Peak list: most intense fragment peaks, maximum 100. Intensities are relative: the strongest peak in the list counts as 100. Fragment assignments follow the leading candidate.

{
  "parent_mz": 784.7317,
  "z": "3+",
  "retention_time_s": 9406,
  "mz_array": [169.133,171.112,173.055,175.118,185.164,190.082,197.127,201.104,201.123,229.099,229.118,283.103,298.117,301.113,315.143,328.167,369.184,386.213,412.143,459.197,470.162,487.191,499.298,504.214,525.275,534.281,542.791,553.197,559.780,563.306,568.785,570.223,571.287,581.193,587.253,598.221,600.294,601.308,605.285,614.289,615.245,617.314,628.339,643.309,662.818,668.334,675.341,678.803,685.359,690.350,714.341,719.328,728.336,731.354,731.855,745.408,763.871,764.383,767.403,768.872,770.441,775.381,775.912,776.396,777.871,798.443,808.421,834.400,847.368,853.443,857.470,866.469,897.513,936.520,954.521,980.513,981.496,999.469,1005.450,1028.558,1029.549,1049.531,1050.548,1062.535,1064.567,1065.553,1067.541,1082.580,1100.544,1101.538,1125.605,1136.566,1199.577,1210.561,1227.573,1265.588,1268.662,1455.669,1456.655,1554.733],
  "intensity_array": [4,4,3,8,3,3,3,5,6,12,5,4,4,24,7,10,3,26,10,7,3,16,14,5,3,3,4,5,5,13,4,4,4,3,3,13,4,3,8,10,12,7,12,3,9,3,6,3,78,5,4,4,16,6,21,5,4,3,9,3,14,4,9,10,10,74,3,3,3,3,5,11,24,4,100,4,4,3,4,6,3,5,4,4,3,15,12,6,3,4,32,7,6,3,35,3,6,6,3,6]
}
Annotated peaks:
y1 +R	175.118
y4 +PGG	386.213
y5 +L	499.298
y6 +E	628.339
y7 +G	685.359
y8 +I	798.443
y9 +V	897.513
y10 +M	1028.558
y11 +P	1125.605
y11++	563.306
y21++	1062.535
b2 +VE	229.118
b5 +GER	571.287
b6 +P	668.334
b7 +V	767.403
b8 +V	866.469
b10 +GG	980.513
b11 +S	1067.541
b11++	534.281
b12 +C[Carbamidomethyl]	1227.573
b12++	614.289
b13++ +P	662.818
b14 +M	1455.669
b14++	728.336
b15 +V	1554.733
b15++	777.871
y4-NH3	369.184
b11-H2O	1049.531
b11-H2O++	525.275
b12-H2O++	605.285
b14-H2O++	719.328
b15-H2O++	768.872
a2	201.123
a12	1199.577
int. PV-CO	169.133
int. IG	171.112
int. PV	197.127
int. PM-CO	201.104
int. PM	229.099
int. PMV	328.167
First choice: VEGERPVVGGSC[Carbamidomethyl]PMVIGELPGGR
Estimated confidence: 0.99
Mass error: +0.3 ppm
Explained intensity: 53%
Order not shown by the fragments: V1-E2, G3-R5, P20-G22

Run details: Sample conditions: organism: Synechococcus; treatment: cyanophage infection. Cleavage enzyme: trypsin. Spectra from Q Exactive, fragmentation method HCD.